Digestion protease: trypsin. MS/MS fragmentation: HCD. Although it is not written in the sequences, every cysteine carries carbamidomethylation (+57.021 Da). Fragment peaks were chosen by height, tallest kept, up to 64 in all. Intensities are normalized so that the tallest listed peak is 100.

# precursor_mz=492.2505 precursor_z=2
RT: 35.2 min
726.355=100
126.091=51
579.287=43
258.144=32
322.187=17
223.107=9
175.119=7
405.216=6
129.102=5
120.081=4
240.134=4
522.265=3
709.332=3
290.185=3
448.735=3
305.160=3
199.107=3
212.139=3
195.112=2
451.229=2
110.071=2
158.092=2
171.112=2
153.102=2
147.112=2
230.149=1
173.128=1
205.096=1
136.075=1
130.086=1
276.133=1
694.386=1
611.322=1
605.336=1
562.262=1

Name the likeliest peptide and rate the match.
[Acetyl]-SKFGAEFR - secure, 99%

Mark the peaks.
175.119 → y1
322.187 → y2
451.229 → y3
522.265 → y4
579.287 → y5
726.355 → y6
258.144 → b2
405.216 → b3
158.092 → y1-NH3
305.160 → y2-NH3
562.262 → y5-NH3
709.332 → y6-NH3
240.134 → b2-H2O
223.107 → b4-NH3 2+
230.149 → a2
205.096 → FG internal
276.133 → FGA internal
120.081 → F immonium

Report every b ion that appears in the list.
b2 and b3.

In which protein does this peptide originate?
Partitioning defective 6 homolog beta (PARD6B, Q9BYG5), residues 21 to 28; number of other genes with the same peptide: 1.

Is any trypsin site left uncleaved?
1, namely after K2.